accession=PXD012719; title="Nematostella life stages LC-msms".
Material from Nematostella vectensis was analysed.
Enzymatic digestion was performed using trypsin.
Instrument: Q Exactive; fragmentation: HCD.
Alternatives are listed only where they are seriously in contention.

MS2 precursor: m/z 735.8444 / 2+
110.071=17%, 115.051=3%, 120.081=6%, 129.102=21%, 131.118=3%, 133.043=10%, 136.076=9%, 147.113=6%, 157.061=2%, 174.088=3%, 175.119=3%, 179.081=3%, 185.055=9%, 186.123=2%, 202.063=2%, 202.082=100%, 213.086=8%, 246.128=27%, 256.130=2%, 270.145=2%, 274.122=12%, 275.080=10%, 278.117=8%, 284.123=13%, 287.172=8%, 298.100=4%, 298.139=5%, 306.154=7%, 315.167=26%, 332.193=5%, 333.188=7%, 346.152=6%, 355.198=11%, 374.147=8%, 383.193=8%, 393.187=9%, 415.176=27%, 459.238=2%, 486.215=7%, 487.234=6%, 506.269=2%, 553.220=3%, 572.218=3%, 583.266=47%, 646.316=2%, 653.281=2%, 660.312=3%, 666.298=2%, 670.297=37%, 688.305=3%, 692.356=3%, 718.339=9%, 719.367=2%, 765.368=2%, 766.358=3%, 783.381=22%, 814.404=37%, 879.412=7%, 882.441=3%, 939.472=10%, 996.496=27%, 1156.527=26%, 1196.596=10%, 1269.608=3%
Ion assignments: y2 +C[Carbamidomethyl]V 278.117, y3 +H 415.176, y4 +A 486.215, y5 +P 583.266, y6 +S 670.297, y7 +I 783.381, y9 +GV 939.472, y10 +G 996.496, y11 +C[Carbamidomethyl] 1156.527, y12 +I 1269.608, b2 +SN 202.082, b3 +I 315.167, b7 688.305, y7-H2O 765.368, y7-H2O²⁺ 383.193, b2-NH3 185.055, b3-NH3 298.139, b6-NH3 572.218, a2 174.088, a3 287.172, a7 660.312, int GG 115.051, int IC[Carbamidomethyl]-CO 246.128, int SPA 256.130, int IC[Carbamidomethyl] 274.122, int C[Carbamidomethyl]GG 275.080, int PAH 306.154, int C[Carbamidomethyl]GGV 374.147, int SPAH 393.187, imm. H 110.071, imm. C(cam) 133.043
ID: SNIC[Carbamidomethyl]GGVISPAHC[Carbamidomethyl]V
Probability correct: 99%
Modifications: carbamidomethylation on C4 and carbamidomethylation on C13 | Theoretical neutral mass: 1469.6755 Da | Precursor mass error: -0.9 ppm | Intensity explained: 70% | From protein: Protein Class8-like (P0DQR8) | Location: 44-57 | Organism: Nematostella vectensis | Measured neutral mass: 1469.674 Da | Specificity: one end was not made by the enzyme | Order not fixed by the main ion series: S1-N2, G6-V7, C13-V14